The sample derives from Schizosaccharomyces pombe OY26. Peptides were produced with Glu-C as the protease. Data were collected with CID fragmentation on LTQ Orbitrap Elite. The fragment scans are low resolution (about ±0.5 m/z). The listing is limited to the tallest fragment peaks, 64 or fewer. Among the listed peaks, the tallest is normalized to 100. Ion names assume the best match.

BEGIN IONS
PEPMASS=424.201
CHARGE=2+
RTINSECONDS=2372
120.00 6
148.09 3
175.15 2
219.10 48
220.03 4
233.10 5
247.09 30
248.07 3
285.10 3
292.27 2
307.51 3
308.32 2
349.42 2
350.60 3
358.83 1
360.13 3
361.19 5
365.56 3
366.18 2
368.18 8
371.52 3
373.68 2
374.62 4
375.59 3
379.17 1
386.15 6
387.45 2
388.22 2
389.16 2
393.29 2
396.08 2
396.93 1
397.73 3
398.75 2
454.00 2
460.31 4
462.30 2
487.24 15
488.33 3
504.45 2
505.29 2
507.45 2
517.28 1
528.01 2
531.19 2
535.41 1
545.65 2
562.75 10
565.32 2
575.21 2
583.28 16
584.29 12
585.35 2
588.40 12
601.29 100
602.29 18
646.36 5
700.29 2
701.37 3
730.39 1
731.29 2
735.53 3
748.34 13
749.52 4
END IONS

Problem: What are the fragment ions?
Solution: y1 +E = 148.09, y2 +H = 285.10, y3 +T = 386.15, y4 +T = 487.24, y5 +N = 601.29, y6 +F = 748.34, y6++ = 374.62, b2 +VF = 247.09, b3 +N = 361.19, y3-H2O = 368.18, y5-H2O = 583.28, a2 = 219.10, imm F = 120.00, y4 iso1 = 488.33, y5 iso1 = 602.29, y6 iso1 = 749.52

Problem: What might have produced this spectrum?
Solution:
1) VFNTTHE - 0.99